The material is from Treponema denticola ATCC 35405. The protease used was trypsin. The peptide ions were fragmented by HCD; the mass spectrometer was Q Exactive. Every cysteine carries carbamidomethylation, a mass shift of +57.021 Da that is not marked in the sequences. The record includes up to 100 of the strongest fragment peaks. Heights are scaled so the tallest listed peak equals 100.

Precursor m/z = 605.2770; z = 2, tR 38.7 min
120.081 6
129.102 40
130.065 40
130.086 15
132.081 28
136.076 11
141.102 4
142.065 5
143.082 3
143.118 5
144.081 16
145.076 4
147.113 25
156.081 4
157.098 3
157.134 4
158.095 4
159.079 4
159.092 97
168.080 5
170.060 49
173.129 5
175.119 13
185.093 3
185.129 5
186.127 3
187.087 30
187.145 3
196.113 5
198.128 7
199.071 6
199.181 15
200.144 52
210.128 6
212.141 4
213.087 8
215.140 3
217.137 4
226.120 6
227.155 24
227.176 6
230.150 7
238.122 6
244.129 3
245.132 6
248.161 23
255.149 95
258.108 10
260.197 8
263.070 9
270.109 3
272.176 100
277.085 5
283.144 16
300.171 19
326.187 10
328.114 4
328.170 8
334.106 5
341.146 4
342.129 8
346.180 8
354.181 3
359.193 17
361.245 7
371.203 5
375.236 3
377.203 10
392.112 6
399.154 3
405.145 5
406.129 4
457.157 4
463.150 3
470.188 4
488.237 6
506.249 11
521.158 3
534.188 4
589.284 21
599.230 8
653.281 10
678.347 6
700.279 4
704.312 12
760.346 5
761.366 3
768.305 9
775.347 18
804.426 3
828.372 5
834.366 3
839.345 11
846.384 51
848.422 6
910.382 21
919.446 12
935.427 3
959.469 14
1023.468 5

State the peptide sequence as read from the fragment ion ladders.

For the precursor at m/z 605.2770 in charge state 2+, the neutral mass is 1208.539 Da.

Take water plus a proton (19.018) as the start and read the y series from the C-terminus:
y1 147.113: +128.095 = K
y2 248.161: +101.048 = T
y3 377.203: +129.042 = E
y4 506.249: +129.046 = E
y5 653.281: +147.032 = M(+15.99)
y6 768.305: +115.024 = D
y7 839.345: +71.040 = A
y8 910.382: +71.037 = A
y9 1023.468: +113.086 = L/I
How far from the last y ion to MH+? 186.08 = W

The b ladder begins at 1.007 (a proton) and is read from the N-terminus:
b2 300.171: +299.164 = possibly L/I + W (order not shown)
b? 704.312: +404.141 = a stretch of undetermined residues

The spectrum matches WLAADM(+15.99)EETK, whose calculated mass is 1208.538 Da. Note that the steps do not separate L from I.

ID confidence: 99%
Labelled peaks:
| m/z | ion |
|---|---|
| 129.102 | y_1-18 |
| 130.086 | y_1-17 |
| 147.113 | y_1 |
| 159.092 | imm. W |
| 230.150 | y_2-18 |
| 248.161 | y_2 |
| 258.108 | internal AAD |
| 272.176 | a_2 |
| 300.171 | b_2 |
| 334.106 | internal ADM(+15.99) |
| 359.193 | y_3-18 |
| 377.203 | y_3 |
| 392.112 | internal DM(+15.99)E |
| 405.145 | internal AADM(+15.99) |
| 406.129 | internal M(+15.99)EE |
| 463.150 | internal ADM(+15.99)E |
| 488.237 | y_4-18 |
| 506.249 | y_4 |
| 521.158 | internal DM(+15.99)EE |
| 589.284 | y_5-64 |
| 653.281 | y_5 |
| 704.312 | b_6 |
| 768.305 | y_6 |
| 775.347 | y_7-64 |
| 839.345 | y_7 |
| 846.384 | y_8-64 |
| 910.382 | y_8 |
| 959.469 | y_9-64 |
| 1023.468 | y_9 |